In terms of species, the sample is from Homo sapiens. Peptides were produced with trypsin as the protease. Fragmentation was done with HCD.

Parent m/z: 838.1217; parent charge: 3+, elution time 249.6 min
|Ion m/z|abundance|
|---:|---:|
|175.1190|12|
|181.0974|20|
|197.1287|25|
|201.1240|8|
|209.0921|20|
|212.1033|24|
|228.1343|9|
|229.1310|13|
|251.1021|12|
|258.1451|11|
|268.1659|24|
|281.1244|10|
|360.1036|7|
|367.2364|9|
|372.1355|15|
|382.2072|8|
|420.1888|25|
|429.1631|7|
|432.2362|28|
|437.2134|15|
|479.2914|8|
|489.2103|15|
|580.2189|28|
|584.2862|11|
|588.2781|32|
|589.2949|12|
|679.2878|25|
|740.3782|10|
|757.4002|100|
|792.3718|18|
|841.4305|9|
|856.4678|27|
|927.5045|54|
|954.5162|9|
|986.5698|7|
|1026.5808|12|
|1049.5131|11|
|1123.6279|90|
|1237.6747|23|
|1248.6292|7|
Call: [-17.0265]-QPPGGC[+57.0215]VLSLGLLNPVAVPLDWAR
Confidence: 0.99
Alternative assignments: -
Calculated mass: 2511.3308 Da
Cleavages seen: 14 of 23
Protein's organism: Homo sapiens
Residues whose order the peaks leave open: Q1-P2, P3-G5, S9-G11, P19-D21, W22-A23
Peak labels: 175.12: y1; 432.24: y3; 757.40: y6; 856.47: y7; 927.50: y8; 1026.58: y9; 1123.63: y10; 1237.67: y11; 209.09: b2; 420.19: b5; 580.22: b6; 679.29: b7; 792.37: b8; 1049.51: b11; 229.13: y2-NH3; 740.38: y6-NH3; 181.10: a2; 197.13: int(PV); 201.12: int(LS); 212.10: int(NP); 228.13: int(LN); 258.15: int(SLG); 268.17: int(PVA); 367.24: int(PVAV); 372.14: int(PGGC[+57.0215]); 382.21: int(NPVA); 584.29: int(PGGC[+57.0215]VL)